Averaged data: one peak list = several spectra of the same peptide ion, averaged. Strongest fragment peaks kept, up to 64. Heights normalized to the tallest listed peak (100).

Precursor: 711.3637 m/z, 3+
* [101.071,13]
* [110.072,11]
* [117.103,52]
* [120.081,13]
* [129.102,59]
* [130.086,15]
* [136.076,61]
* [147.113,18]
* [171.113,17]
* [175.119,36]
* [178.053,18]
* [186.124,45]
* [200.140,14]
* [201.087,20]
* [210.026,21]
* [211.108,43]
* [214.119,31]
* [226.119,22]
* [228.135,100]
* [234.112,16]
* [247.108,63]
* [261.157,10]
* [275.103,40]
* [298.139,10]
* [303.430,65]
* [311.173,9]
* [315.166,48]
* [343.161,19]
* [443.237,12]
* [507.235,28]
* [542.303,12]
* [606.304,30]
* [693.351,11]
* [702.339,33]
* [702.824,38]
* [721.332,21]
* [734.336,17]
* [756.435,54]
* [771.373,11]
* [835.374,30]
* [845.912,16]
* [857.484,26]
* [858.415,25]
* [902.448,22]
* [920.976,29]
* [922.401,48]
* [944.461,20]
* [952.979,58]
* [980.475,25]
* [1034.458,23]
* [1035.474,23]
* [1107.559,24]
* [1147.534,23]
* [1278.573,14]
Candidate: VQTLNAKVDQLSNDVNAM[+15.9949]R
Est. probability: 99%
Molecular formula: C87H150N28O32S
Monoisotopic mass: 2131.0692 Da
Explained intensity: 42%
Organism: Escherichia coli
Fragment annotation:
101.071  immonium Q
175.119  y1
200.140  a2
211.108  b2-17
228.135  b2
311.173  b3-18
315.166  LSN internal
343.161  VDQ internal
443.237  y4-64
507.235  y4
542.303  y5-64
606.304  y5
721.332  y6
771.373  y7-64
835.374  y7
845.912  y15^2
858.415  y8-64
902.448  y16^2
920.976  y17-64^2
922.401  y8
944.461  y17-17^2
952.979  y17^2
1278.573  y11

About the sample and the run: Species of origin: Escherichia coli. Method used for fragmentation: HCD.